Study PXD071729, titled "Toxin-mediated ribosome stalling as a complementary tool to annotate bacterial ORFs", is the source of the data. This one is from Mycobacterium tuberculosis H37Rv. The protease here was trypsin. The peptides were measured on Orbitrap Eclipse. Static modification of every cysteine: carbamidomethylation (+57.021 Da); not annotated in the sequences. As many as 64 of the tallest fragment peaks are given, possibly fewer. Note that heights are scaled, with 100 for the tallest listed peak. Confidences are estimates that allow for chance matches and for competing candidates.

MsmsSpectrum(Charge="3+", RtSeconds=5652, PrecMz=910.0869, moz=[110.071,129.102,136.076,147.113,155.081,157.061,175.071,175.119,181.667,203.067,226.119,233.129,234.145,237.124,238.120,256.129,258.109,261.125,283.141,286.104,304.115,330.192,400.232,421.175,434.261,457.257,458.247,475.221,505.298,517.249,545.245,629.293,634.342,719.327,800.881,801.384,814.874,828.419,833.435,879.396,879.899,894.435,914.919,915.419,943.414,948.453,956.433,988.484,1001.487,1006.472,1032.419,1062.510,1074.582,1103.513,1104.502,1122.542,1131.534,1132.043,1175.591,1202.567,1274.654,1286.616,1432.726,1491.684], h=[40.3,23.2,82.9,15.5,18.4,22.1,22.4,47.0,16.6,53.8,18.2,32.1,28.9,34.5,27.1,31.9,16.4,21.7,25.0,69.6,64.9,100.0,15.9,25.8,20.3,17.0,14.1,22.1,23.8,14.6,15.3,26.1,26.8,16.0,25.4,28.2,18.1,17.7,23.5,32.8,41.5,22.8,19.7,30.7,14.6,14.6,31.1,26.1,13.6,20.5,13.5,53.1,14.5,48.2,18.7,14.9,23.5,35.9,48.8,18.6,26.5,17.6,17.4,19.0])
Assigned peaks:
y1 +K	147.11
y2 +S	234.15
y4 +TV	434.26
y5 +A	505.30
y6 +E	634.34
y8 +GH	828.42
y16 2+	894.44
y18 2+ +VD	1001.49
y20 2+ +PY	1131.53
b2 +SD	203.07
b3 +T	304.12
y1-H2O	129.10
y12-NH3 2+	629.29
y20-H2O 2+	1122.54
b3-H2O	286.10
a2	175.07
internal PYVD	475.22
imm H	110.07
imm Y	136.08
y20 2+ 13C	1132.04
Plausible peptides:
1) SDTYPYVDIREDDVTMGHEATVSK	90%
Modified residues: none
Molecular formula: C116H178N30O44S
Mass error: +2.0 ppm
Explained intensity: 36%
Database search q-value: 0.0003
Protein match: Iron-sulfur cluster assembly SufBD family protein Rv1461 (Rv1461, P9WFP7)
Protein positions: 767-790
Protein's organism: Mycobacterium tuberculosis
Observed mass: 2727.239 Da
Stretches of unproven order: S1-D2, P5-Y6, V7-D8, I9-M16, G17-H18, T21-V22